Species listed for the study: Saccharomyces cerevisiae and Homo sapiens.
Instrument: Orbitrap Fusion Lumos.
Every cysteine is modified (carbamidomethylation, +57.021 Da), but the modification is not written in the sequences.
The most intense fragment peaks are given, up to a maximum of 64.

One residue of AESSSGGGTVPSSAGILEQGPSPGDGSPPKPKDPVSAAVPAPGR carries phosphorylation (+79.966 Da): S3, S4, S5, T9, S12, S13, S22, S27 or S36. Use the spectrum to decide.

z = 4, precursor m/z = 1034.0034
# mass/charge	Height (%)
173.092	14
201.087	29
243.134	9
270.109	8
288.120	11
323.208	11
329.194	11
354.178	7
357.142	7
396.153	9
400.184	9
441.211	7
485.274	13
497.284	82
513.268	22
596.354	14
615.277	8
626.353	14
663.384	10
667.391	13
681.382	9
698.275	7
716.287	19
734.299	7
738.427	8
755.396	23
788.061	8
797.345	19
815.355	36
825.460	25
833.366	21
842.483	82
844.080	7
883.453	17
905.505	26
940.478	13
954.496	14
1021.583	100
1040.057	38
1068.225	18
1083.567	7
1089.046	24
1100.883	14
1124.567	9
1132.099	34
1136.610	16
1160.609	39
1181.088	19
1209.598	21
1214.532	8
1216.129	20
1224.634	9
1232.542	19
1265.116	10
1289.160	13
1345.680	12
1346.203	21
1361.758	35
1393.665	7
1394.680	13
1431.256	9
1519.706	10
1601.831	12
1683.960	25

Localized to S27: AESSSGGGTVPSSAGILEQGPSPGDGS(+79.97)PPKPKDPVSAAVPAPGR. The modification must be on S27, not on S22, to fit y19++ at 954.496 and y22++ at 1089.046. S27 fits y17++ at 842.483, y11 at 1021.583 and y14 at 1361.758; the alternative, S36, fails to. The observation of y22++ at 1089.046, y24++ at 1181.088 and y25++ at 1209.598 is consistent with S27 and inconsistent with S13.

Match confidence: 0.99
Peaks accounted for:
1021.583 y11
842.483 y17++
497.284 y5
1160.609 y25-H3PO4++
1040.057 y22-H3PO4++
815.355 b10-H2O
1361.758 y14
1132.099 y24-H3PO4++
201.087 b2
905.505 y19-H3PO4++
1683.960 y17
825.460 y9
1089.046 y22++
513.268 internal PSSAGI
833.366 b10
1209.598 y25++
1181.088 y24++
1232.542 b15
716.287 b9-H2O
1136.610 y12
173.092 a2
954.496 y19++
1100.883 y34+++
596.354 y6
1394.680 y28++
667.391 y7
1289.160 y27-H3PO4++
1601.831 y34-H3PO4++
323.208 internal PPK
329.194 y3
288.120 b3
1265.116 y26-NH3++
663.384 internal PPKPKD
681.382 y14++
243.134 internal LE
400.184 internal PSSAG
1214.532 b15-H2O
738.427 y8
270.109 b3-H2O
734.299 b9
357.142 b4-H2O
1083.567 y23-H3PO4++